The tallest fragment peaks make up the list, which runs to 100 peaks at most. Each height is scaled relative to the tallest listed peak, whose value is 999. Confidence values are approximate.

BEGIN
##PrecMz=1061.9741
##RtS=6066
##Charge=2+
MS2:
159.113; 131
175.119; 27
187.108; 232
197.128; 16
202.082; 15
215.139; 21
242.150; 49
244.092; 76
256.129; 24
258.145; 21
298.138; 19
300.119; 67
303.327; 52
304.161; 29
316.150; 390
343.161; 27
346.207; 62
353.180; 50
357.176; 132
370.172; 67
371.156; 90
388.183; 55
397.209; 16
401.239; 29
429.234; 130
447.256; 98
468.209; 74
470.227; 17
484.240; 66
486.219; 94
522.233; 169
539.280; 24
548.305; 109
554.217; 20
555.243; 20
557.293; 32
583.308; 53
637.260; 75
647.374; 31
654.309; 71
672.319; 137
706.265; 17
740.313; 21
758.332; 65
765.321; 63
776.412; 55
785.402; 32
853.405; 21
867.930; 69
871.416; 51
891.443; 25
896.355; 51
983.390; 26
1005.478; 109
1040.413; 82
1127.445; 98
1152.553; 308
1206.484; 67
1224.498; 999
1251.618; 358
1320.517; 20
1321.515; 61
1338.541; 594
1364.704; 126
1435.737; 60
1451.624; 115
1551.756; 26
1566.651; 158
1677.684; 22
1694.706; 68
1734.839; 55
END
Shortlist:
1. SVEIQDINPSGSMQDSMER (prob. 0.99)
Mods: none
Formula: C84H139N25O35S2
Monoisotopic mass: 2121.9307 Da
Precursor error: +1.4 ppm
Share of listed intensity explained: 64%
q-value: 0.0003
Observed mass: 2121.934 Da
Residues whose order the peaks leave open: S1-V2, S16-M17
Assignments:
175.12  y1
304.16  y2
522.23  y4
637.26  y5
765.32  y6
896.36  y7
983.39  y8
1040.41  y9
1127.45  y10
1224.50  y11
1338.54  y12
1451.62  y13
1566.65  y14
1694.71  y15
187.11  b2
316.15  b3
429.23  b4
557.29  b5
672.32  b6
785.40  b7
1206.48  y11-H2O
1320.52  y12-H2O
1321.52  y12-NH3
1677.68  y15-NH3
298.14  b3-H2O
539.28  b5-H2O
654.31  b6-H2O
159.11  a2
401.24  a4
242.15  int(IQ)
244.09  int(QD)
343.16  int(DIN)
357.18  int(IQD)
486.22  int(EIQD)

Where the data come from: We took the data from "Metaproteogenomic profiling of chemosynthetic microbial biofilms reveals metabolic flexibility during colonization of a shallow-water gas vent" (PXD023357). Recorded for this sample: organism: microbial mat metagenome (Epsilon- and Gammaproteobacteria); material: filamentous microbial biofilm; setting: shallow-water marine gas vent, about 3 m depth; extract: total protein, Laemmli buffer and urea, in-gel trypsin digest; method: label-free nanoLC-MS/MS, C18, Q Exactive HF, data-dependent acquisition. The digestion used trypsin.